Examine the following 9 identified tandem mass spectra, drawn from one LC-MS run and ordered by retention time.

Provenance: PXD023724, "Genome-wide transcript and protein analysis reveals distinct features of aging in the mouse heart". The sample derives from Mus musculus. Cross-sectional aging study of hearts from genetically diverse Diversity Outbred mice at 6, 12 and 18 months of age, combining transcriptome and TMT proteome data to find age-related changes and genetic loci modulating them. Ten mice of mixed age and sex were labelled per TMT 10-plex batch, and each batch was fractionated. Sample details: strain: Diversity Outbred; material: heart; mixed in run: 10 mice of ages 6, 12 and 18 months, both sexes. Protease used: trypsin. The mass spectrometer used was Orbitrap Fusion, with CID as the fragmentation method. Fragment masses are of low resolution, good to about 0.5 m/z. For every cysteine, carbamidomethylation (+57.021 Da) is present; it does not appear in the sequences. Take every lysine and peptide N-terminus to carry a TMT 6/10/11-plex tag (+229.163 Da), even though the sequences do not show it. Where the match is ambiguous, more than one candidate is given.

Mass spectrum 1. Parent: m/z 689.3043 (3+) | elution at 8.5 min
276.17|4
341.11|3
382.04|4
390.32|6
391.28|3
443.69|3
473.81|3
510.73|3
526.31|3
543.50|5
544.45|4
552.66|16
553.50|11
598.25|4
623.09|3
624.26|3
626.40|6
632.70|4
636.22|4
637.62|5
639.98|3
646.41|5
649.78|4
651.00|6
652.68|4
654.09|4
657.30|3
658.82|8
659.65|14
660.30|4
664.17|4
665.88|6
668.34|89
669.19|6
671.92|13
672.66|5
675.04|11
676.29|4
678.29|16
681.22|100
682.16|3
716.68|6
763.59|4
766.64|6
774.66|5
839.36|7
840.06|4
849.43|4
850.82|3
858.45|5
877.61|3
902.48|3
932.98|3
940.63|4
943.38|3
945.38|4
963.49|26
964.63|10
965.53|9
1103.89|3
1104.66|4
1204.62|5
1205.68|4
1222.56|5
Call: ENSDSSNPENQNMNTR (90%)
Modifications: only the fixed ones | Calculated mass: 2064.8970 Da | Error: -2.8 ppm | Matched intensity: 13% | Observed mass: 2064.891 Da | Stretches of unproven order: E1-S6, P8-M13, T15-R16
Labelled peaks: 276.17 [y2]; 390.32 [y3]; 552.66 [y9++]; 657.30 [b4-H2O]; 849.43 [b6]; 963.49 [b7]; 964.63 [b7 13C]

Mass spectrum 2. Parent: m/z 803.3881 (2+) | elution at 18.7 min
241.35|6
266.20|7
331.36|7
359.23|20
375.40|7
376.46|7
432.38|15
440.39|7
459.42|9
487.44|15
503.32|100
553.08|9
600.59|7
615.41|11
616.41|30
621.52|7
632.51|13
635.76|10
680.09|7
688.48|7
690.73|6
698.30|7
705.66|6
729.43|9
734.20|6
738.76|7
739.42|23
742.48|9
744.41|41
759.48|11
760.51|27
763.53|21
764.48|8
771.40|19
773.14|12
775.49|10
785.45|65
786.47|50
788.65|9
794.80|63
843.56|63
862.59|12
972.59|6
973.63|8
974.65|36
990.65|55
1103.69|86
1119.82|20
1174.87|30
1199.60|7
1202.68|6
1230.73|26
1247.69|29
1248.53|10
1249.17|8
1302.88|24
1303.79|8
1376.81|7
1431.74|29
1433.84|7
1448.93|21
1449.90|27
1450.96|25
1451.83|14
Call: EQEQVMEAQER (99%)
Modifications: only the fixed ones | Calculated mass: 1604.7667 Da | Error: -3.2 ppm | Matched intensity: 62% | Observed mass: 1604.762 Da | Stretches of unproven order: none
Labelled peaks: 331.36 [a1]; 359.23 [b1]; 432.38 [y3]; 459.42 [a2]; 487.44 [b2]; 503.32 [y4]; 615.41 [y5-NH3 or y10-H2O++]; 616.41 [b3]; 632.51 [y5]; 744.41 [b4]; 763.53 [y6]; 764.48 [y6 13C]; 794.80 [precursor-H2O++]; 843.56 [b5]; 862.59 [y7]; 972.59 [y8-H2O]; 973.63 [y8-NH3]; 974.65 [b6]; 990.65 [y8]; 1103.69 [b7]; 1119.82 [y9]; 1174.87 [b8]; 1230.73 [y10-NH3]; 1247.69 [y10]; 1248.53 [y10 13C]; 1302.88 [b9]; 1303.79 [b9 13C]; 1431.74 [b10]

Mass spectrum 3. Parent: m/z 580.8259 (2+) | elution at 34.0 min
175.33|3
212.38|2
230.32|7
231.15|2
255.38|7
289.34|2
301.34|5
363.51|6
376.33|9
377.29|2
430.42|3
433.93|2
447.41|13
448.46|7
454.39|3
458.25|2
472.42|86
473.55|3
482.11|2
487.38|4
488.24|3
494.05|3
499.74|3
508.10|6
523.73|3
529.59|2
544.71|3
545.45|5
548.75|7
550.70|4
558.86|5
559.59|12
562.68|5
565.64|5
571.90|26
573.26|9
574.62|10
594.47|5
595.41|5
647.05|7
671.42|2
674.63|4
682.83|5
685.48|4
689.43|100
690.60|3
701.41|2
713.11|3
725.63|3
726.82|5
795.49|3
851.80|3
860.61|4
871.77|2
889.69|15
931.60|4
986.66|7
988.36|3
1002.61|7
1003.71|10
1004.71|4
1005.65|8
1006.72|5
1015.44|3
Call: ASVSDLSPR (98%)
Modifications: only the fixed ones | Calculated mass: 1159.6400 Da | Error: -2.4 ppm | Matched intensity: 54% | Observed mass: 1159.637 Da | Stretches of unproven order: S2-V3, L6-S7
Labelled peaks: 175.33 [y1]; 301.34 [b1]; 454.39 [y4-H2O]; 472.42 [y4]; 473.55 [y4 13C]; 487.38 [b3]; 571.90 [precursor-H2O++]; 574.62 [b4]; 671.42 [b5-H2O]; 689.43 [b5]; 690.60 [b5 13C]; 860.61 [y8]; 889.69 [b7]; 986.66 [b8]

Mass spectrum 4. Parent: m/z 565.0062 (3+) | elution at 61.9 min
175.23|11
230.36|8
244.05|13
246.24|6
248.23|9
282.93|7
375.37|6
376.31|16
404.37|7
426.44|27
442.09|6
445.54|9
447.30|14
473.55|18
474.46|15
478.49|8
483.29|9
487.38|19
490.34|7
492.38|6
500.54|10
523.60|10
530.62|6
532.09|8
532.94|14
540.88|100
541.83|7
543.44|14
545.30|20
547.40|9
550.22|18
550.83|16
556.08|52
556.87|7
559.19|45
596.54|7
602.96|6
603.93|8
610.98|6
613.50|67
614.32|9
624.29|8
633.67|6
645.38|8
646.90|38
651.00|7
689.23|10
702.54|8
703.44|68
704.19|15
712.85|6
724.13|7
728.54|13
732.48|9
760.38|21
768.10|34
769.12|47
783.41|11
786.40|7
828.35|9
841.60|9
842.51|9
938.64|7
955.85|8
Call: TRHNNLDLVIIR (99%)
Modifications: only the fixed ones | Calculated mass: 1691.9998 Da | Error: -1.8 ppm | Matched intensity: 45% | Observed mass: 1691.997 Da | Stretches of unproven order: T1-R2
Labelled peaks: 175.23 [y1]; 478.49 [y8++]; 483.29 [b6++ or y4-NH3]; 487.38 [b2]; 500.54 [y4]; 540.88 [b7++]; 559.19 [precursor-H2O+++]; 603.93 [y10++]; 613.50 [y5]; 614.32 [y5 13C]; 624.29 [b3]; 646.90 [b9++]; 703.44 [b10++]; 728.54 [y6]; 760.38 [b11++]; 841.60 [y7]; 938.64 [y8-NH3]; 955.85 [y8]

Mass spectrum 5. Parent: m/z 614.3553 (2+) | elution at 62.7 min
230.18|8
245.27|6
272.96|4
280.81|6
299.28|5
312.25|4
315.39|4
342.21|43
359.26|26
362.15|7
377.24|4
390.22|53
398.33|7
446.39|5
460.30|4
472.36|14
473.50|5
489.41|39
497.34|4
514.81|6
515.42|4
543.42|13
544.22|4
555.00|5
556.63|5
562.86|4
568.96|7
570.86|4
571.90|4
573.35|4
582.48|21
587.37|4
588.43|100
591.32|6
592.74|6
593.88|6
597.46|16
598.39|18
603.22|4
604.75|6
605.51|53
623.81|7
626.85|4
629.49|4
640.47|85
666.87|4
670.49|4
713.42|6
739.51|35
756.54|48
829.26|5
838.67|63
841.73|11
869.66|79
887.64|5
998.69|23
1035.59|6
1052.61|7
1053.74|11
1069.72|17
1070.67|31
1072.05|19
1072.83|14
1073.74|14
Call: CVVPALPSR (99%)
Modifications: only the fixed ones | Calculated mass: 1226.7008 Da | Error: -3.9 ppm | Matched intensity: 61% | Observed mass: 1226.696 Da | Stretches of unproven order: P7-S8
Labelled peaks: 245.27 [y2-NH3]; 359.26 [y3]; 390.22 [b1]; 472.36 [y4]; 473.50 [y4 13C]; 489.41 [b2]; 543.42 [y5]; 544.22 [y5 13C]; 588.43 [b3]; 605.51 [precursor-H2O++]; 640.47 [y6]; 739.51 [y7]; 756.54 [b5]; 838.67 [y8]; 869.66 [b6]; 1035.59 [b8-H2O]; 1053.74 [b8]

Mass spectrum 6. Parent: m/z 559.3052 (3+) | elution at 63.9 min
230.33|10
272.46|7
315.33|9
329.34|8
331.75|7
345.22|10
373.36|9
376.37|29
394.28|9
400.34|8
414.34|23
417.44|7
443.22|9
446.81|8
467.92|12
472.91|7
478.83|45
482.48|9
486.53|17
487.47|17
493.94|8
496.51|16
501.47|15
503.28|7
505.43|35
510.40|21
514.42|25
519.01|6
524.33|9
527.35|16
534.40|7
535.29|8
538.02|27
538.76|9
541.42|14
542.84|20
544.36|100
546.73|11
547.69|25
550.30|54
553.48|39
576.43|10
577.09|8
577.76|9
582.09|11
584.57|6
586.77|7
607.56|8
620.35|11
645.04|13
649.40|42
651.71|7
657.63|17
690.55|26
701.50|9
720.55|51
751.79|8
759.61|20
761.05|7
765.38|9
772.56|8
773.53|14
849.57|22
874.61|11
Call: LM(+15.99)SLHEAYITPR (99%)
Modifications: oxidation on M2 | Calculated mass: 1674.8966 Da | Error: -1.7 ppm | Matched intensity: 39% | Observed mass: 1674.894 Da | Stretches of unproven order: L1-S3, T10-P11
Labelled peaks: 315.33 [a1]; 373.36 [y3]; 414.34 [b5++]; 478.83 [b6++]; 486.53 [y4]; 493.94 [y8++]; 505.43 [b7-H2O++]; 514.42 [b7++]; 550.30 [y9++]; 553.48 [precursor-H2O+++]; 649.40 [y5]; 690.55 [b4]; 720.55 [y6]; 751.79 [b11++]; 849.57 [y7]

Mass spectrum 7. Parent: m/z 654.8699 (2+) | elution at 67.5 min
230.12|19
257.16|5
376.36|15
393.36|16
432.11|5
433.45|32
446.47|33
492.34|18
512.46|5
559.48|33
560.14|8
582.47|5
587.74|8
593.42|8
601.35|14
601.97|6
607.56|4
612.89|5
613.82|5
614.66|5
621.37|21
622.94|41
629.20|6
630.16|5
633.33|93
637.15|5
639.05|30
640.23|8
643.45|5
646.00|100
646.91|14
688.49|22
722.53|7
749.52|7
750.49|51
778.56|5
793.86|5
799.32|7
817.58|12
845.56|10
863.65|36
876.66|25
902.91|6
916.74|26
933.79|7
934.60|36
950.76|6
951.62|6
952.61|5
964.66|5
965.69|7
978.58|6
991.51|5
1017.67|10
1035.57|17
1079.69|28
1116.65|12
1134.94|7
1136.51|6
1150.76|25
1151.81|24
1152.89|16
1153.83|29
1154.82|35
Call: YVEELATVR (99%)
Modifications: only the fixed ones | Calculated mass: 1307.7288 Da | Error: -2.7 ppm | Matched intensity: 43% | Observed mass: 1307.725 Da | Stretches of unproven order: V8-R9
Labelled peaks: 257.16 [y2-NH3]; 393.36 [b1]; 446.47 [y4]; 492.34 [b2]; 559.48 [y5]; 593.42 [a3]; 621.37 [b3]; 646.00 [precursor-H2O++]; 688.49 [y6]; 722.53 [a4]; 750.49 [b4]; 817.58 [y7]; 845.56 [b5-H2O]; 863.65 [b5]; 916.74 [y8]; 934.60 [b6]; 1017.67 [b7-H2O]; 1035.57 [b7]; 1116.65 [b8-H2O]

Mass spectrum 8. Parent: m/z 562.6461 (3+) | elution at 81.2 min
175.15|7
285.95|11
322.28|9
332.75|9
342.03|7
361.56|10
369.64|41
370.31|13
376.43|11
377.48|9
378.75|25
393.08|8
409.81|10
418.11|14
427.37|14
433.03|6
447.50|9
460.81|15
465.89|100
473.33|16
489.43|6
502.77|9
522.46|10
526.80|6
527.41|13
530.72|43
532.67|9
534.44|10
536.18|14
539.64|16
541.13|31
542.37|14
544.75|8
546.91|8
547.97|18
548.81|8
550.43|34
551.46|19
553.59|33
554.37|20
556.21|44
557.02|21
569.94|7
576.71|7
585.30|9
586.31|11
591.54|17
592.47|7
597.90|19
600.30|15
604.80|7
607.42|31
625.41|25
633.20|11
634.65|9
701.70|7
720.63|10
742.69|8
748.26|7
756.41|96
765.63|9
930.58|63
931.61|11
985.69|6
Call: SQPTLPISTIDER (98%)
Modifications: only the fixed ones | Calculated mass: 1684.9199 Da | Error: -2.0 ppm | Matched intensity: 32% | Observed mass: 1684.916 Da | Stretches of unproven order: S1-T4, P6-S8, T9-I10, D11-E12
Labelled peaks: 175.15 [y1]; 427.37 [b6++ or b2-H2O]; 465.89 [y8++]; 522.46 [y9++]; 527.41 [b8++]; 625.41 [b4-H2O or b10-H2O++]; 633.20 [y5]; 634.65 [b10++]; 756.41 [b5 or b12++]; 930.58 [y8]; 931.61 [y8 13C]

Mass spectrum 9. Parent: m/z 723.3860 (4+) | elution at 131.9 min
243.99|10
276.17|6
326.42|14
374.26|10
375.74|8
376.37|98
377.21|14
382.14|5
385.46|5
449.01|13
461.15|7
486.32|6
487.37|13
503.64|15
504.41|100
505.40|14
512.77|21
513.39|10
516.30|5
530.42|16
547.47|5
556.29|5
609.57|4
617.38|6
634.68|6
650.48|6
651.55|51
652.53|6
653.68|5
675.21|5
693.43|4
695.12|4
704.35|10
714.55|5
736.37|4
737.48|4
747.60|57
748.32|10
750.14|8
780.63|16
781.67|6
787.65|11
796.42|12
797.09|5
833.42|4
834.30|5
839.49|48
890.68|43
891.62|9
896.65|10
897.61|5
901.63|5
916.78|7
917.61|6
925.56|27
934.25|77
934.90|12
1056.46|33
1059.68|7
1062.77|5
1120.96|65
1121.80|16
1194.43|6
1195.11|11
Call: LHEATDYPWRPALSPFEFQK (99%)
Modifications: only the fixed ones | Calculated mass: 2889.5219 Da | Error: -2.4 ppm | Matched intensity: 73% | Observed mass: 2889.515 Da | Stretches of unproven order: L1-E3, A4-T5, P8-R10, P11-A12, P15-F16
Labelled peaks: 326.42 [y3++]; 376.37 [y1]; 377.21 [y1 13C]; 449.01 [b6++]; 487.37 [y2-NH3]; 504.41 [y2]; 505.40 [y2 13C]; 512.77 [y6++]; 530.42 [b7++]; 609.57 [b3]; 651.55 [y3]; 652.53 [y3 13C]; 704.35 [y15+++]; 747.60 [b17+++]; 750.14 [b10++]; 780.63 [y4]; 834.30 [b12++]; 839.49 [b19+++]; 890.68 [b13++]; 896.65 [b6]; 897.61 [b6 13C]; 916.78 [y13++]; 934.25 [b14++]; 1056.46 [b16++]; 1059.68 [b7]; 1120.96 [b17++]; 1194.43 [b18++]